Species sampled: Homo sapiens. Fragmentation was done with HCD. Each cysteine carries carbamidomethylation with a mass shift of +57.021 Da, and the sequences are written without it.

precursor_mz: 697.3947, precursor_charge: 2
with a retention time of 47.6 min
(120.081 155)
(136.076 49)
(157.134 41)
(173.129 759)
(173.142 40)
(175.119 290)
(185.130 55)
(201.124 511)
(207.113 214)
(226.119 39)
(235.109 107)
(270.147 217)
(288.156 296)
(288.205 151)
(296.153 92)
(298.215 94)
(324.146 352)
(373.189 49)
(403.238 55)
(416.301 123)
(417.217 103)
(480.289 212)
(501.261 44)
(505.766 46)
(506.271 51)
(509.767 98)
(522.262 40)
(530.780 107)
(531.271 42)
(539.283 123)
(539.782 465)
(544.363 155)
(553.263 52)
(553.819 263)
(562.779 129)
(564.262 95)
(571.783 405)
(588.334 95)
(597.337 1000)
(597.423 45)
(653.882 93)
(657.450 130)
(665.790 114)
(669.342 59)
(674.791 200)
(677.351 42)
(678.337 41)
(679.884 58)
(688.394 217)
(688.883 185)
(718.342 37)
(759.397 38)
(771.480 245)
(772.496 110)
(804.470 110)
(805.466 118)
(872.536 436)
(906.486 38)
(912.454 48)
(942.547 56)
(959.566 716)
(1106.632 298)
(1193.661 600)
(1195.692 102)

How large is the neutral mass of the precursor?
1392.775 Da, obtained as 2 × (m/z − 1.00728).

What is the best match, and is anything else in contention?
SLSFSTNLQKRL
Match probability: 0.99

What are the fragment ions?
597.337 -> y10 2+; 173.129 -> a2; 959.566 -> y8; 1193.661 -> y10; 201.124 -> b2; 872.536 -> y7; 1106.632 -> y9; 288.156 -> b3; 553.819 -> y9 2+; 771.480 -> y6; 270.147 -> b3-H2O; 688.394 -> prec-H2O 2+; 207.113 -> int. SF-CO; 480.289 -> y8 2+; 688.883 -> prec-NH3 2+; 544.363 -> y4; 120.081 -> Imm-F; 288.205 -> y2; 657.450 -> y5; 416.301 -> y3; 235.109 -> int. SF; 417.217 -> b4-H2O; 588.334 -> y10-H2O 2+; 653.882 -> y11 2+; 942.547 -> y8-NH3; 522.262 -> b5

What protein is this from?
Interferon alpha-10 (IFNA10, P01566), residues 174 to 185 (other genes whose proteins hold it: 2).